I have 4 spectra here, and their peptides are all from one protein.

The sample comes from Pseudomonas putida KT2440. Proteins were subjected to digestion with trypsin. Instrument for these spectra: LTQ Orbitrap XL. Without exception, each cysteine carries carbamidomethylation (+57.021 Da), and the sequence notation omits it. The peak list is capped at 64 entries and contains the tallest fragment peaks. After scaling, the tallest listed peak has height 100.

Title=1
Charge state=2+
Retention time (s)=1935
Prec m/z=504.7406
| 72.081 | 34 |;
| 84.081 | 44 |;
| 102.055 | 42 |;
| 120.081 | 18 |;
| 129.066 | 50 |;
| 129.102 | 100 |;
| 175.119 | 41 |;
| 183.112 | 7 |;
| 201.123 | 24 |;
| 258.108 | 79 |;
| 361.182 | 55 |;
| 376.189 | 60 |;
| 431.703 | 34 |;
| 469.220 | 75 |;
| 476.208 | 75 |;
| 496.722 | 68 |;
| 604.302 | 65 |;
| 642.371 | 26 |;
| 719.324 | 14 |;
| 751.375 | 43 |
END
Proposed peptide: AGEFKDGER, probability 0.99
Peaks accounted for: 175.119: y1, 361.182: y3, 476.208: y4, 604.302: y5, 751.375: y6, 376.189: y6²⁺, 469.220: y8²⁺, 129.066: b2, 258.108: b3, 431.703: y7-H2O²⁺, 84.081: immonium K-NH3, 102.055: immonium E, 120.081: immonium F

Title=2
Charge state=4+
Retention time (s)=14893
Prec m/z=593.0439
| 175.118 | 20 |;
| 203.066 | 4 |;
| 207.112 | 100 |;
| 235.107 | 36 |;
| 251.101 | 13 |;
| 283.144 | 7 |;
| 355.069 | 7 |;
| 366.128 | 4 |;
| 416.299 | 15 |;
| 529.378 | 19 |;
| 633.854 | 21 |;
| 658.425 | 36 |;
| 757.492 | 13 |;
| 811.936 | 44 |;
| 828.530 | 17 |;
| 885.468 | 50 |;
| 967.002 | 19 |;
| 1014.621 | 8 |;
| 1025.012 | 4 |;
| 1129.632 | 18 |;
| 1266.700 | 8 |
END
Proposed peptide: YASDYFDQLHDWAVELIKR, probability 0.99
Peaks accounted for: 175.118: y1, 416.299: y3, 529.378: y4, 658.425: y5, 757.492: y6, 828.530: y7, 1014.621: y8, 1129.632: y9, 1266.700: y10, 633.854: y10²⁺, 811.936: y13²⁺, 885.468: y14²⁺, 967.002: y15²⁺, 235.107: b2, 207.112: a2, 203.066: internal-SD, 366.128: internal-SDY

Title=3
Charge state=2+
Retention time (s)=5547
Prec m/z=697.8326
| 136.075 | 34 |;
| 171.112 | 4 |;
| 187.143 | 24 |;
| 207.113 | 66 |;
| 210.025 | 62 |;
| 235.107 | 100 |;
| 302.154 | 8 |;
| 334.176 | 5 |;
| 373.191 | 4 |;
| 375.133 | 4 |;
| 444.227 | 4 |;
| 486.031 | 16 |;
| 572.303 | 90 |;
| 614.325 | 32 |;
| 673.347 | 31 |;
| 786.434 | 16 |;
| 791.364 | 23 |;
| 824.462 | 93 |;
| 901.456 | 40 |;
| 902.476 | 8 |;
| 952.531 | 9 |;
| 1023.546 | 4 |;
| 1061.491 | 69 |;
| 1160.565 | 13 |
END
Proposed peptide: AYVCDLTPEQAK, probability 0.99
Peaks accounted for: 572.303: y5, 673.347: y6, 786.434: y7, 901.456: y8, 1061.491: y9, 1160.565: y10, 235.107: b2, 334.176: b3, 207.113: a2, 375.133: internal-VCD, 136.075: immonium Y
Apparently also in the isolation window: AVMAAQPIPGPTSR, charge 2, m/z 698.37; its peaks: 171.112: b2, 302.154: b3, 373.191: b4, 444.227: b5, 614.325: y6, 824.462: y8

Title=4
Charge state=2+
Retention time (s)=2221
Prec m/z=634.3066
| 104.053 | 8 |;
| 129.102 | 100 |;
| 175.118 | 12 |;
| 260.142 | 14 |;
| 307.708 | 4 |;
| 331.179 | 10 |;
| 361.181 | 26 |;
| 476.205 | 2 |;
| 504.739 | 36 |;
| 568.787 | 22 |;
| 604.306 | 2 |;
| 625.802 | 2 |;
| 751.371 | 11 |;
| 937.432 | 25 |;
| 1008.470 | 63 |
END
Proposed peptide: MKAGEFKDGER, probability 0.99
Peaks accounted for: 175.118: y1, 361.181: y3, 476.205: y4, 604.306: y5, 751.371: y6, 937.432: y8, 1008.470: y9, 504.739: y9²⁺, 568.787: y10²⁺, 260.142: b2, 331.179: b3, 625.802: prec-NH3²⁺, 104.053: immonium M

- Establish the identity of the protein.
  Glutamine--tRNA ligase (glnS, Q88IU5).

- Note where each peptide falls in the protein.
  YASDYFDQLHDWAVELIKR (112-130), AYVCDLTPEQAK (133-144), MKAGEFKDGER (174-184), AGEFKDGER (176-184).

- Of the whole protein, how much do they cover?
  Covered: 42 of 567 residues = 7%.